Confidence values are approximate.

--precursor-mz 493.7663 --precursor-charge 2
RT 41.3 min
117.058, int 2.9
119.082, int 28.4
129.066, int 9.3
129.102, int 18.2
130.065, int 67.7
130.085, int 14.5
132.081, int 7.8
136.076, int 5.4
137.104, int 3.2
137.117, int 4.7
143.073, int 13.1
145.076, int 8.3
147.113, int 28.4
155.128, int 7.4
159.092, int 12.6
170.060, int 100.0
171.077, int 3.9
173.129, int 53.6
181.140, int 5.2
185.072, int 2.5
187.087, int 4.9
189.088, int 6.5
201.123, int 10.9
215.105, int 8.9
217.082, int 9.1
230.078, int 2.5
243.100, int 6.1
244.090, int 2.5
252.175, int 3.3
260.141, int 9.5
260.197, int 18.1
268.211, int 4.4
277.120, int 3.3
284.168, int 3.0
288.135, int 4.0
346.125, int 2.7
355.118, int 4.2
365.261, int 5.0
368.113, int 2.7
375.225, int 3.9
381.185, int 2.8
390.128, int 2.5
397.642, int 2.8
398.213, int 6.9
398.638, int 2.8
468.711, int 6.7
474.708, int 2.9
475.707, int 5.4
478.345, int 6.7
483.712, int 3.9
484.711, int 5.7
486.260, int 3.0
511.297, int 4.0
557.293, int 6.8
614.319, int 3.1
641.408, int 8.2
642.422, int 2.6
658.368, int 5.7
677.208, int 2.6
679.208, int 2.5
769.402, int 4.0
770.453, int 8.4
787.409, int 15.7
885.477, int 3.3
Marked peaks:
  181.140 y(1) +R(+6.02)
  252.175 y(2) +A
  365.261 y(3) +L
  478.345 y(4) +L
  641.408 y(5) +Y
  770.453 y(6) +E
  885.477 y(7) +D
  217.082 b(2) +TD
  346.125 b(3) +E
  189.088 a(2)
  136.076 Imm-Y
Top hit: TDEYLLAR(+6.02) [0.90]
Modifications: a heavy SILAC label on R8; Molecular formula: C37[13C]6H69N11O15; Mass error: +0.5 ppm; Explained intensity: 10%; Bonds covered: 7 of 7; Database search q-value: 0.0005; Source protein: Disabled homolog 2 (DAB2, P98082); Position in protein: 35-42; Organism: Homo sapiens; Precursor neutral mass: 985.518 Da; Stretches of unproven order: none

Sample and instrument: Organism(s): Homo sapiens. Sample details: strain: HAP1; material: cells; dose: 5 µM; time: 4 hours; extract: diGly (ubiquitin remnant) peptide enrichment. Protease used: trypsin. Which instrument and fragmentation? Q Exactive Plus and HCD.